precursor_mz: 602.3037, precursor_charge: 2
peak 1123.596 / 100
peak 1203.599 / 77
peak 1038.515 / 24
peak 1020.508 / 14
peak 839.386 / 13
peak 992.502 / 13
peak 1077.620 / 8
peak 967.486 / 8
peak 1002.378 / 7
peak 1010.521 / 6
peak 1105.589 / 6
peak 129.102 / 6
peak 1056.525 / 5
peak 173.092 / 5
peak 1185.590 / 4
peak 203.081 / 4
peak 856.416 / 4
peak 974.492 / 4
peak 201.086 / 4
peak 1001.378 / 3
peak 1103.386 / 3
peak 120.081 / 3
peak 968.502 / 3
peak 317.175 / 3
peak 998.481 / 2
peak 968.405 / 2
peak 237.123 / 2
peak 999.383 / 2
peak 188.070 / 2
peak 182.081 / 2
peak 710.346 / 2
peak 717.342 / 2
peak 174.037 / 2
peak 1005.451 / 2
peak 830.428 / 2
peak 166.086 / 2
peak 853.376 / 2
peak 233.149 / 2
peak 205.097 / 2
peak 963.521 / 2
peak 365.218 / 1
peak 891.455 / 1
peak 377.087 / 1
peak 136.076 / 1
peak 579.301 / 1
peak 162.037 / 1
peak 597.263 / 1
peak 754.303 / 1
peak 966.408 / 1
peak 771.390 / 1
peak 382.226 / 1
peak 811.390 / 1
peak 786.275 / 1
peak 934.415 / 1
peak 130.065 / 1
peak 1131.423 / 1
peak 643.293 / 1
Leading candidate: [-17.0265]-QEAERLEKAF
Match confidence: 0.99
Calculated mass: 1202.5932 Da; Explained intensity: 42%; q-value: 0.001; Protein's organism: Homo sapiens; Observed mass: 1202.593 Da; Order taken from the database: Q1-E2, A3-E4
Marked peaks: immonium F = 120.081, y1 = 166.086, y2 = 237.123, y3 = 365.218, y6(2+) = 382.226, b5 = 597.263, b6 = 710.346, a7 = 811.390, b7 = 839.386, y8 = 963.521, b8 = 967.486, a9 = 1010.521, b9-H2O = 1020.508, b9 = 1038.515, precursor = 1203.599

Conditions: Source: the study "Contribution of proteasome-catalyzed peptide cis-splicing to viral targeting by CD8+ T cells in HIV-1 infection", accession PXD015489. The sample originates from Homo sapiens. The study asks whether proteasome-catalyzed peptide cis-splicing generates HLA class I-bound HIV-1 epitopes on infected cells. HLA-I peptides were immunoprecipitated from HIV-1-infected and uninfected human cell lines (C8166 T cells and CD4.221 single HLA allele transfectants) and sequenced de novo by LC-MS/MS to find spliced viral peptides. The sample: strain: C8166; material: T cell line cells; treatment: HIV-1 IIIB infection; extract: HLA class I-bound peptides (W6/32 immunoprecipitation). The experiment did not involve protease digestion of the sample. MS/MS acquired on Orbitrap Fusion Lumos.